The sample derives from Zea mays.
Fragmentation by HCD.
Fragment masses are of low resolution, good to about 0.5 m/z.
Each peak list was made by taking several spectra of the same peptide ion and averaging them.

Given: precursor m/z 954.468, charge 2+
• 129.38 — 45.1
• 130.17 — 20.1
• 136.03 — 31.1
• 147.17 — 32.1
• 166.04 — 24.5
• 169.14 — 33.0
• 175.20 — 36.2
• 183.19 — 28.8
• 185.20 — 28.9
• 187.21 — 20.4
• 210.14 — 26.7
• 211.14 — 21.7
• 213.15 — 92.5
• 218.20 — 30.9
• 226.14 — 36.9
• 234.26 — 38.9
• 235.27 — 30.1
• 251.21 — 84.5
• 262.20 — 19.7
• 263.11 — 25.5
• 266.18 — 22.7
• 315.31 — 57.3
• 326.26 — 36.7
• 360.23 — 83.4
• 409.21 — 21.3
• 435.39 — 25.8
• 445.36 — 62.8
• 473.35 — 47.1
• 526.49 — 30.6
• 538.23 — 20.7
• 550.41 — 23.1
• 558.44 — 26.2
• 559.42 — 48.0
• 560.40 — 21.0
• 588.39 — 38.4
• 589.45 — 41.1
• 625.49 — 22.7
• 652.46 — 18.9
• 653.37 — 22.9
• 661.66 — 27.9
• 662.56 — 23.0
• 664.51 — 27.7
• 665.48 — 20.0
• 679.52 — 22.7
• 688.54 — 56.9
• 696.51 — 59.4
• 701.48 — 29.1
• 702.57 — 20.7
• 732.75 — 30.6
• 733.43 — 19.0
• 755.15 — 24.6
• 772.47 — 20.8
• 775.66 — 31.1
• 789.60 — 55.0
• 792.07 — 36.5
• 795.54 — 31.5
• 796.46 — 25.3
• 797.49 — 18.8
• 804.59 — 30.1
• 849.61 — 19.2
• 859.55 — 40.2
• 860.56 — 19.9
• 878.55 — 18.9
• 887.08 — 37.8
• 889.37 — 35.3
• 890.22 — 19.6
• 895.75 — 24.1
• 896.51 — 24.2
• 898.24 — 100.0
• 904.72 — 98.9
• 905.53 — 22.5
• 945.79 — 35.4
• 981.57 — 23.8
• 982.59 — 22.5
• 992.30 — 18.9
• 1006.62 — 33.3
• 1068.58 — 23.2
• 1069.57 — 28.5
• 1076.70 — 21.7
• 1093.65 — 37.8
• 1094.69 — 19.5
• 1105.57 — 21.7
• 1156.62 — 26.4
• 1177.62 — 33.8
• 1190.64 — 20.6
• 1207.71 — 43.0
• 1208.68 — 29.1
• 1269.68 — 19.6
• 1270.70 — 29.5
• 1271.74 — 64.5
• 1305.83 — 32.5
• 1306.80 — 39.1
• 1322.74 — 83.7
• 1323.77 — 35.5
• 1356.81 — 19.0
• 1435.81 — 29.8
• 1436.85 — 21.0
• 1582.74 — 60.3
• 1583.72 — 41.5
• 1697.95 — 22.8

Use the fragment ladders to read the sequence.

The 2+ precursor ion, m/z 954.468, has neutral mass 1906.921 Da.

The y-ion series, read from the C-terminus, with a start of 19.018 (water plus a proton):
y1 147.17: +128.15 = K/Q
y2 218.20: +71.03 = A
y4 445.36: +227.16 = perhaps A + R, or K/Q + V, or L/I + N (order unknown)
y5 559.42: +114.06 = N
y6 696.51: +137.09 = H
y7 859.55: +163.04 = Y
y8 1006.62: +147.07 = F
y9 1093.65: +87.03 = S
y10 1207.71: +114.06 = N
y11 1322.74: +115.03 = D
y12 1435.81: +113.07 = L/I
y13 1582.74: +146.93 = F
y14 1697.95: +115.21 = D
End of the y ladder to MH+: 209.98 = perhaps L/I + P (order unknown)

Take a proton (1.007) as the start and read the b series from the N-terminus:
b? 326.26: +325.25 = unidentified residues
b? 473.35: +147.09 = F
b? 701.48: +228.13 = perhaps D + L/I, or E + V, or M + P, or N + N (order unknown)

These steps get as far as [209.98]DFLDNSFYHN[227.16]A(K/Q), leaving the gaps open. Mass does not tell L from I, so L stands for either.

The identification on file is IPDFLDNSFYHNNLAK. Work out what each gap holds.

IP accounts for the 209.98 gap (calc. 210.137).
NL accounts for the 227.16 gap (calc. 227.127).
The whole peptide comes to 1906.921 Da, against 1906.921 measured.

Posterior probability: 99%
Annotated peaks: imm. Y = 136.03, y1 = 147.17, a2 = 183.19, y2 = 218.20, b3 = 326.26, y4 = 445.36, b4 = 473.35, a5 = 558.44, y5 = 559.42, y5 isotope = 560.40, y6-NH3 = 679.52, y6 = 696.51, b6 = 701.48, b13 2+ = 789.60, y13 2+ = 792.07, y14 2+ = 849.61, y7 = 859.55, y7 isotope = 860.56, y15 2+ = 898.24, prec-H2O 2+ = 945.79, y8 = 1006.62, y9 = 1093.65, y9 isotope = 1094.69, y10-NH3 = 1190.64, y10 = 1207.71, y10 isotope = 1208.68, y11 = 1322.74, y11 isotope = 1323.77, y12 = 1435.81, y12 isotope = 1436.85, y13 = 1582.74, y13 isotope = 1583.72, y14 = 1697.95